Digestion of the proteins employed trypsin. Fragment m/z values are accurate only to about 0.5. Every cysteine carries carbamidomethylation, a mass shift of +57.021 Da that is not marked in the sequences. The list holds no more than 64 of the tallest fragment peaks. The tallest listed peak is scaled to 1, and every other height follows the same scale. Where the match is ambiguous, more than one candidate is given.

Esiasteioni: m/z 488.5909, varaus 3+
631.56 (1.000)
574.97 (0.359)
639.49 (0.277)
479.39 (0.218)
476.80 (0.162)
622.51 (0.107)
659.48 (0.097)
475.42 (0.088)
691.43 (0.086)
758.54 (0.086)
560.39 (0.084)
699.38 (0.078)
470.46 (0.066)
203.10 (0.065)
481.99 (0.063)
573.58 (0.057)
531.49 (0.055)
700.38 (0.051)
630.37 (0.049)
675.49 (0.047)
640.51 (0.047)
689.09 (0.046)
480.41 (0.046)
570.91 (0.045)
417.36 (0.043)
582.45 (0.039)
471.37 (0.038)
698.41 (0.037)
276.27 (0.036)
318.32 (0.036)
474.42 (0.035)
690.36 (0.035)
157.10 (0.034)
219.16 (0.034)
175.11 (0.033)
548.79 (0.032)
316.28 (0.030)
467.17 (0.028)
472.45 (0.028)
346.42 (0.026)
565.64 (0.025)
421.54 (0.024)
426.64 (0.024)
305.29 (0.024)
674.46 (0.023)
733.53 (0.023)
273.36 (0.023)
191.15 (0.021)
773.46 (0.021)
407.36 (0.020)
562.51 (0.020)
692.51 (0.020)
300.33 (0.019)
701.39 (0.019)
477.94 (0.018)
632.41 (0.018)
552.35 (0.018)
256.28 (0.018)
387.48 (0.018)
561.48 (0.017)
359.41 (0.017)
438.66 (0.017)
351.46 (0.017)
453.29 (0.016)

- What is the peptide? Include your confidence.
  SDLSKLESEGISAK
Probability correct: 0.99

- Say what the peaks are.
  305.29: y3+ +SAK
475.42: y5+ +GI
691.43: y7+ +SE
346.42: y7++
574.97: y11++
631.56: y12++ +L
689.09: y13++ +D
203.10: b2+ +SD
316.28: b3+ +L
773.46: b7+
659.48: b13++
622.51: y12-H2O++
175.11: a2+
692.51: y7+ isotope

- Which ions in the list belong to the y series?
  y3, y5, y7, y11, y12 and y13.

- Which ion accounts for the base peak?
  What appears at m/z 631.56 is y12++, namely the last 12 residues (LSKLESEGISAK), charge 2+.